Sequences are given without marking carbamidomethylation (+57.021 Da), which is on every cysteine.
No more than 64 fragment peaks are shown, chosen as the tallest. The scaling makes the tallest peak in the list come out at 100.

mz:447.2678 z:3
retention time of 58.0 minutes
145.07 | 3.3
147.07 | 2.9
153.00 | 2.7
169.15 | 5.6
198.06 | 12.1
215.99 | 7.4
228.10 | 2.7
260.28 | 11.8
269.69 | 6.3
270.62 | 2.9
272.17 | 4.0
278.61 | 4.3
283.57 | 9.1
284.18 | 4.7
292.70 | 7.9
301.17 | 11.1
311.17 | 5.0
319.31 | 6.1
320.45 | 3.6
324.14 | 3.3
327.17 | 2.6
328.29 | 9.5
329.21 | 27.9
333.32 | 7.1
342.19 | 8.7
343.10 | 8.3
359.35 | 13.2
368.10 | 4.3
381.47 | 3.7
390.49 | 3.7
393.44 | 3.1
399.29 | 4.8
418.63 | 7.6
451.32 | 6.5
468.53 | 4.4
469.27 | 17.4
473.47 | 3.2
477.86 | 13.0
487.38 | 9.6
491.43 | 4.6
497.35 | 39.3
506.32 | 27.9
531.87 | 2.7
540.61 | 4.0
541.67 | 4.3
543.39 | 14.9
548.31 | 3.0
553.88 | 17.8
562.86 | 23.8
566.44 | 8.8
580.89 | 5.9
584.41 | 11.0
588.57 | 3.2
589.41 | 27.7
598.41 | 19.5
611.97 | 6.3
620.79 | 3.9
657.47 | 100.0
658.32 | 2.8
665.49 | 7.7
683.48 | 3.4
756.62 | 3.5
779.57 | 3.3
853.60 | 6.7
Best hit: GSALGTPVNLAVLK
Assignment confidence: 0.99
Chemical formula: C60H106N16O18
Calculated monoisotopic mass: 1338.7871 Da
Precursor error: -4.1 ppm
Intensity explained: 64%
Bond coverage: 10 of 13
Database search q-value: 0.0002
Measured neutral mass: 1338.782 Da
Residues the ladder does not order: G1-S2, L10-A11, L13-K14
Assignments:
145.07  b2
198.06  b3-H2O
260.28  y2
292.70  b7++
329.21  b4
342.19  b8++
359.35  y3
399.29  b9++
469.27  b6-H2O
477.86  y9++
487.38  b6
491.43  b11++
497.35  y10-H2O++
506.32  y10++
543.39  y5
553.88  y11-H2O++
562.86  y11++
584.41  b7
598.41  y12++
657.47  y6
658.32  y6 iso1
683.48  b8
756.62  y7
853.60  y8

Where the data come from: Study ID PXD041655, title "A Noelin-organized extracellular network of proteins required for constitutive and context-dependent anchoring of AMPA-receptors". Organisms in this study: Mus musculus and Rattus norvegicus. The study asks how secreted Noelin (olfactomedin) proteins organize an extracellular network that anchors AMPA-type glutamate receptors. Solubilized brain membrane fractions from wild-type and Noelin knockout mice were affinity-purified with antibodies against Noelin-1, a His tag or the AMPA receptor subunits GluA1-4, and the co-purified proteins were identified by mass spectrometry. Sample conditions: method: Orbitrap Elite, nanoLC-MS/MS, CID top-10, positive; genotype: wild type; treatment: affinity purification with anti-GluA1-4 antibody mix. Peptides were generated by digestion with trypsin. These are CID spectra. Fragments were measured at unit resolution, so match them within 0.5 m/z.